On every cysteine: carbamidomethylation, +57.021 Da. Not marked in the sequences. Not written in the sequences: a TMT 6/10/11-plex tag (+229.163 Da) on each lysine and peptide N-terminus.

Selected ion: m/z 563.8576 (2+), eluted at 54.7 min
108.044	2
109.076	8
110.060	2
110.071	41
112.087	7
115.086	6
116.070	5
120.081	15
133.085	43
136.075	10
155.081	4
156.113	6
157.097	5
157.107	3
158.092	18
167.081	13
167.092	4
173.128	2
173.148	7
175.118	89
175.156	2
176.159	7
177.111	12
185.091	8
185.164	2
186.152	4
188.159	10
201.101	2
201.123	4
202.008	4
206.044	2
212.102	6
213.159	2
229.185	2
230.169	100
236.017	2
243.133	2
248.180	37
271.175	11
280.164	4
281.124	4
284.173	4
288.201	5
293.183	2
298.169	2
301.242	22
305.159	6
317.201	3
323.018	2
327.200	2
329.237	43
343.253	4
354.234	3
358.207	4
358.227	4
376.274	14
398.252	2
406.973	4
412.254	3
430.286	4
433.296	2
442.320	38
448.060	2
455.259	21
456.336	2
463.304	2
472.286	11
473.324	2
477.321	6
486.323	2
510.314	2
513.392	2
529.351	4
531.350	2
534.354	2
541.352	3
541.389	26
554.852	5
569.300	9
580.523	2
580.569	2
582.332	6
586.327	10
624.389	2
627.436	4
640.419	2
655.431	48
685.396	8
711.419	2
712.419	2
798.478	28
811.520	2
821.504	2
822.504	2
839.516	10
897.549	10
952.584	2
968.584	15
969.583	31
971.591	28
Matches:
#1 VLVNPSLR [0.99]
Modifications: only the fixed ones
Chemical formula: C48[13C]4H92N13[15N]O13
Error: -5.9 ppm
Backbone bonds with an ion: 6 of 7
Order not shown by the fragments: P5-S6
Ion assignments: {"cleaved tag": 230.169, "y1": 175.118, "b4": 655.431, "b1": 329.237, "b2": 442.320, "y7": 798.478, "b3": 541.389, "a1": 301.242, "y4-NH3": 455.259, "y1-NH3": 158.092, "int. PS-H2O": 167.081, "y2-NH3": 271.175, "y4": 472.286, "y5": 586.327, "b6": 839.516, "y5-NH3": 569.300, "int. PS": 185.091, "y6": 685.396, "imm R-NH3": 112.087, "int. NP": 212.102, "y2": 288.201, "precursor-H2O(2+)": 554.852, "int. PS-CO": 157.097, "y3-NH3": 358.207, "a4": 627.436, "int. SL": 201.123, "y1-H2O": 157.107, "int. LV-CO": 185.164, "int. SL-CO": 173.128, "int. LVN": 327.200, "int. LV": 213.159, "a6": 811.520, "a3": 513.392, "b6-H2O": 821.504}

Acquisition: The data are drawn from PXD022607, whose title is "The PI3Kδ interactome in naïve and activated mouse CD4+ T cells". The analysed material came from Mus musculus. The sample: material: CD4+ T cell blasts; extract: streptavidin affinity purification; mixed: p110δ-AviTag vs control pull-down, unstimulated vs TCR-stimulated. Proteolysis was carried out with trypsin. Measured on Q Exactive Plus (HCD).